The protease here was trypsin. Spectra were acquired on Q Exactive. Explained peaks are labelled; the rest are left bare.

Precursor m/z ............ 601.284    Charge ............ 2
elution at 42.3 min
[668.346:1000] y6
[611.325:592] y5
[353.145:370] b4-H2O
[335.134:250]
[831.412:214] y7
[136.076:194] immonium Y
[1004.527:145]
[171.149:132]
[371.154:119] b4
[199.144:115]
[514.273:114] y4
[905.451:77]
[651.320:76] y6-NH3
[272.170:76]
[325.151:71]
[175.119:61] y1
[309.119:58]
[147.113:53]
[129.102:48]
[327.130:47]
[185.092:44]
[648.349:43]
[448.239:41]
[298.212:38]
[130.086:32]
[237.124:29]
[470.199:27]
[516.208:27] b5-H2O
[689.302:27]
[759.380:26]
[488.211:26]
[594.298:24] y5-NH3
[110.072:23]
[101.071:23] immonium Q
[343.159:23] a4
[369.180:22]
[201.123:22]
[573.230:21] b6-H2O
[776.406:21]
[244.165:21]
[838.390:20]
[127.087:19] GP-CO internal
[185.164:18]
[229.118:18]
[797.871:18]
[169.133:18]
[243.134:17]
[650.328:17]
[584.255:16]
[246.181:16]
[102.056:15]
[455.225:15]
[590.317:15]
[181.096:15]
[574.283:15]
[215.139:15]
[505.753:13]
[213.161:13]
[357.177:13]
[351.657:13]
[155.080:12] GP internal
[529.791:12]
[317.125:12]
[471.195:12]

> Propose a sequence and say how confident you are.
[Gln->pyro-Glu]-QGTTYGPPNQR
Assignment confidence: 0.99

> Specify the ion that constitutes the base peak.
The peak at m/z 668.346 is assigned to y6, which represents the last 6 residues (GPPNQR), charge 1+.

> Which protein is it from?
Male fertility factor kl3 (kl-3, A8Y5B7), residues 2606 to 2616.

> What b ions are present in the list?
b4.

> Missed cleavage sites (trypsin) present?
The peptide contains none.